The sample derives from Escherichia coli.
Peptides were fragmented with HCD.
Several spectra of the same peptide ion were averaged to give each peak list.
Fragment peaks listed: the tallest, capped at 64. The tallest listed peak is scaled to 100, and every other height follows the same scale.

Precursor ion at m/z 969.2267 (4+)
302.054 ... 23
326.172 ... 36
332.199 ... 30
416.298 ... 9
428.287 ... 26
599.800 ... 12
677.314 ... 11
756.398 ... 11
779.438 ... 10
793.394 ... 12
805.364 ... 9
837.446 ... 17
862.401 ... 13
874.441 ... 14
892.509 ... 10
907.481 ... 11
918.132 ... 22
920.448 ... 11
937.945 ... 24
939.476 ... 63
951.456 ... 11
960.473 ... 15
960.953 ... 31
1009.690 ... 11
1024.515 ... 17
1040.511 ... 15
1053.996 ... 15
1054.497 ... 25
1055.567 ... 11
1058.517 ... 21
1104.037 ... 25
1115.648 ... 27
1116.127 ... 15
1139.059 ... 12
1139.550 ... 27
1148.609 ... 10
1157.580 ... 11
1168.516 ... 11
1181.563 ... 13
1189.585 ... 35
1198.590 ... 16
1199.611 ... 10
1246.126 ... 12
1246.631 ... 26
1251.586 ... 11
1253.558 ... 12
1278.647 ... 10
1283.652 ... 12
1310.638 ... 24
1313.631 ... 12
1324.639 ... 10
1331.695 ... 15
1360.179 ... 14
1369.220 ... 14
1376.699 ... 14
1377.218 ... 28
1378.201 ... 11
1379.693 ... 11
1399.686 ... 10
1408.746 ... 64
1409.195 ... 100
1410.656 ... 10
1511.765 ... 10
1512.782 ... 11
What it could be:
1. FLAETDQGPVPVEITAVEDDHVVVDGNHM[+15.9949]LAGQNLK, probability 90%
Modified residues: oxidation on M29; Elemental formula: C168H265N45O58S; Calculated mass: 3872.8891 Da
Peak annotations: int PVE 326.172, b3 332.199, y11^2 599.800, b6 677.314, y14^2 756.398, y22^3 793.394, b7 805.364, b8 862.401, y16^2 874.441, y26^3 939.476, b10-H2O 1040.511, y19^2 1053.996, y19^2 isotope 1054.497, b10 1058.517, y21^2 1139.059, y21^2 isotope 1139.550, y22-CH4SO^2 1157.580, y33^3 1181.563, y22^2 1189.585, y11 1198.590, y11 isotope 1199.611, y23^2 1246.126, y23^2 isotope 1246.631, y24-CH4SO^2 1278.647, y24^2 1310.638, y12 1313.631, y25^2 1360.179, y26-CH4SO^2 1376.699, y26-CH4SO^2 isotope 1377.218, y26-H2O^2 1399.686, y26^2 1408.746, y14 1511.765, y14 isotope 1512.782